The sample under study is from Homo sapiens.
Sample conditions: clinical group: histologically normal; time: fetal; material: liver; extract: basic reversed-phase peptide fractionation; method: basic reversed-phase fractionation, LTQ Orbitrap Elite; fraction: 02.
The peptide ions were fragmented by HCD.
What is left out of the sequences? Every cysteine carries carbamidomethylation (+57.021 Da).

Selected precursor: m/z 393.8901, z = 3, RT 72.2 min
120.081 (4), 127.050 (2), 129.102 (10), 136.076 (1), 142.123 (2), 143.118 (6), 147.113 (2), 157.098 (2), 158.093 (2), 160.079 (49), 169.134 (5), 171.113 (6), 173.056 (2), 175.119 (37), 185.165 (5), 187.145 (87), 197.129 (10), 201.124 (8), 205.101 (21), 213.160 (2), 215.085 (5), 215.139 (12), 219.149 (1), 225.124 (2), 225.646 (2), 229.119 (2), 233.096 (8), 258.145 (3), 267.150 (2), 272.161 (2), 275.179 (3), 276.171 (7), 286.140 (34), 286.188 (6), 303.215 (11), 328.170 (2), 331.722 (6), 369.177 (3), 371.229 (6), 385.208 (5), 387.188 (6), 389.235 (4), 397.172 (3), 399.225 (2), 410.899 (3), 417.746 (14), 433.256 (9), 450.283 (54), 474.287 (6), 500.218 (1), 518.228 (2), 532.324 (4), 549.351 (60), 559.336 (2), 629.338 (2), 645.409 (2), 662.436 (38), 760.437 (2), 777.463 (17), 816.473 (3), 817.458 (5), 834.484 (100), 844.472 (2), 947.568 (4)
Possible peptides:
- MTLGDIVFKR: confident
Chemical formula: C53H90N14O14S | Precursor mass error: +0.3 ppm | From protein: Fatty acid-binding protein, liver (FABP1, P07148) | Residues: 113-122 | Protein's organism: Homo sapiens | Residues the ladder does not order: M1-T2
Peak identities: {"120.081": "immonium F", "143.118": "int(LG-CO)", "158.093": "y1-NH3", "171.113": "int(LG)", "173.056": "int(GD)", "175.119": "y1", "185.165": "int(IV-CO)", "187.145": "int(TL-CO)", "197.129": "int(TL-H2O)", "201.124": "int(DI-CO)", "205.101": "a2", "213.160": "int(IV)", "215.085": "b2-H2O", "215.139": "int(TL)", "225.646": "y3++", "229.119": "int(DI)", "233.096": "b2", "272.161": "int(TLG)", "275.179": "y4++", "276.171": "int(FK)", "286.140": "int(LGD)", "286.188": "y2-NH3", "303.215": "y2", "328.170": "b3-H2O", "331.722": "y5++", "385.208": "int(GDIV)", "387.188": "int(TLGD)", "389.235": "y6++", "399.225": "int(LGDI)", "417.746": "y7++", "433.256": "y3-NH3", "450.283": "y3", "474.287": "y8++", "500.218": "b5-H2O", "518.228": "b5", "532.324": "y4-NH3", "549.351": "y4", "645.409": "y5-NH3", "662.436": "y5", "760.437": "y6-NH3", "777.463": "y6", "816.473": "y7-H2O", "817.458": "y7-NH3", "834.484": "y7", "947.568": "y8"}